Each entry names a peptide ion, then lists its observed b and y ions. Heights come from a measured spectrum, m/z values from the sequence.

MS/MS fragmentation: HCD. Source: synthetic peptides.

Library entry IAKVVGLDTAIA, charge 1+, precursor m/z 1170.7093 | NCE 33
(185.1284, 7) b2
(313.2234, 38) b3
(412.2918, 100) b4
(511.3603, 58) b5
(568.3817, 34) b6
(681.4658, 45) b7
(796.4927, 39) b8
(897.5404, 30) b9
(968.5775, 57) b10
(1081.6616, 49) b11

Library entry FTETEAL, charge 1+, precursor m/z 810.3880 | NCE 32
(132.1019, 25) y1
(203.1390, 47) y2
(249.1234, 100) b2
(378.1660, 55) b3
(479.2137, 29) b4
(608.2562, 16) b5

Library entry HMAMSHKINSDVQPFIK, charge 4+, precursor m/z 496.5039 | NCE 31
(147.1128, 15) y1
(252.6627, 14) y4++
(260.1969, 27) y2
(269.1067, 29) b2
(340.1438, 8) b3
(348.1412, 3) b6++
(379.8479, 1) b10+++
(407.2653, 11) y3
(412.1887, 19) b7++
(418.1902, 45) b11+++
(451.2130, 7) b12+++
(468.7307, 8) b8++
(471.1843, 5) b4
(493.8992, 3) b13+++
(504.3181, 100) y4
(525.7522, 6) b9++
(526.2501, 6) b14+++
(558.2163, 1) b5
(569.2682, 10) b10++
(626.7817, 75) b11++
(632.3766, 8) y5
(676.3159, 26) b12++
(695.2752, 4) b6
(731.4450, 7) y6
(740.3452, 6) b13++
(823.3702, 2) b7
(846.4720, 2) y7

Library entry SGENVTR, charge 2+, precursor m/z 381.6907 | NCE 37
(145.0608, 51) b2
(175.1190, 85) y1
(274.1034, 9) b3
(276.1666, 75) y2
(375.2350, 50) y3
(489.2780, 100) y4
(618.3206, 37) y5
(675.3420, 36) y6

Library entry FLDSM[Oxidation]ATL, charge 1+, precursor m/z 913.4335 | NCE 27
(261.1598, 10) b2
(304.1867, 3) y3
(376.1867, 20) b3
(451.2221, 27) y4
(463.2187, 17) b4
(538.2542, 22) y5
(610.2542, 62) b5
(653.2811, 41) y6
(681.2913, 100) b6
(766.3651, 4) y7
(782.3389, 80) b7

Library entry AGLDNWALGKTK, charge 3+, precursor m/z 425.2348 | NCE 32
(129.0659, 24) b2
(147.1128, 16) y1
(242.1499, 6) b3
(248.1605, 35) y2
(273.6841, 6) y5++
(309.2027, 3) y6++
(357.1768, 5) b4
(376.2554, 11) y3
(402.2423, 6) y7++
(433.2769, 79) y4
(459.2638, 11) y8++
(471.2198, 6) b5
(516.7773, 24) y9++
(546.3610, 100) y5
(573.3193, 8) y10++
(601.8300, 20) y11++
(617.3981, 98) y6
(803.4774, 30) y7
(917.5203, 14) y8
(1032.5472, 19) y9

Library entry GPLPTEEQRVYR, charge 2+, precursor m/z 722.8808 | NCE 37
(155.0815, 100) b2
(175.1190, 37) y1
(268.1656, 11) b3
(338.1823, 8) y2
(425.7301, 8) y6++
(437.2507, 10) y3
(490.2514, 2) y7++
(540.7753, 1) y8++
(589.3016, 70) y9++
(645.8437, 4) y10++
(694.3701, 8) y11++
(721.4104, 8) y5
(850.4530, 6) y6
(1008.5109, 4) b9
(1080.5432, 5) y8
(1177.5961, 24) y9
(1270.6426, 6) b11
(1290.6801, 3) y10

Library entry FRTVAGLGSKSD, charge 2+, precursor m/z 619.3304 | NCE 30
(221.0768, 14) y2
(349.1718, 21) y3
(493.2253, 21) y5
(504.2929, 7) b4
(509.2956, 14) b10++
(552.8116, 86) b11++
(575.3300, 21) b5
(632.3515, 14) b6
(663.3308, 7) y7
(745.4355, 50) b7
(802.4570, 57) b8
(889.4890, 100) b9
(934.4840, 7) y10
(1017.5840, 14) b10